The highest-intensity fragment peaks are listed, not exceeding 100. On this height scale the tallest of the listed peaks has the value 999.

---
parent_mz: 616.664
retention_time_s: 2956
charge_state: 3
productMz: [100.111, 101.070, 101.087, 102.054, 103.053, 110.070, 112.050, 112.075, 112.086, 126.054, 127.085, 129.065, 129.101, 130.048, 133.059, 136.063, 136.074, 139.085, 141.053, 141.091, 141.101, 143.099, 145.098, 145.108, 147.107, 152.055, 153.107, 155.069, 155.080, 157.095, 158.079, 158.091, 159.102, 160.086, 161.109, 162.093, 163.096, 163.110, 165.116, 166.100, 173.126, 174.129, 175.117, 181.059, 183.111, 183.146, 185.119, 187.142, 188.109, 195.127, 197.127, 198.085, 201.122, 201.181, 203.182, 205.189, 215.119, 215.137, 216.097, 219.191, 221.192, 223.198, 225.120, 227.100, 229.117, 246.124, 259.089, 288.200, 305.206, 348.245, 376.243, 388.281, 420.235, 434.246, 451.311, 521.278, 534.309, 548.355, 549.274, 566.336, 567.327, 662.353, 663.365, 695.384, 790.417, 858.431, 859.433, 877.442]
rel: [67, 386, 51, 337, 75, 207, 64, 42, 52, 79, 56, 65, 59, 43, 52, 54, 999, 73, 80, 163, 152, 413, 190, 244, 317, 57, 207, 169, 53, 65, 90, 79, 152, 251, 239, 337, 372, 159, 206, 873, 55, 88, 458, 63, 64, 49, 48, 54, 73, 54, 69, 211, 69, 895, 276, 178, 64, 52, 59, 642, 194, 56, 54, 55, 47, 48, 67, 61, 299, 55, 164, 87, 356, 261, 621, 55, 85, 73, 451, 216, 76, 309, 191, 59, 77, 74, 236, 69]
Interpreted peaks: y1 +K(+304.21) = 451.311; y2 +D = 566.336; y3 +E = 695.384; y4 +Y = 858.431; b1 +(+304.21)-D = 420.235; b2 +E = 549.274; b3 +I = 662.353; b4 +Q = 790.417; b5 +S = 877.442; b5-H2O = 859.433; a2 = 521.278; Q immonium = 101.070; E immonium = 102.054; Y immonium = 136.074; cleaved tag = 305.206
Best hit: (+304.21)-DEIQSLYEDK(+304.21) 99%
Mods: an iTRAQ 8-plex tag on the N-terminus and an iTRAQ 8-plex tag on K10; Elemental formula: C67[13C]14H130N18[15N]2O28; Theoretical neutral mass: 1846.9774 Da; Source protein: Lamin Dm0 (Lam, P08928); Species: Drosophila melanogaster; Order taken from the database: none

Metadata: Sample origin: Drosophila melanogaster. Sample conditions: material: male reproductive system (testis, accessory gland, ejaculatory duct, ejaculatory bulb); extract: TiO2 phosphopeptide enrichment; mixed conditions: Wolbachia wMel-infected and uninfected males, 3 replicates each. Protease: trypsin. Spectra from Q Exactive HF, fragmentation method HCD.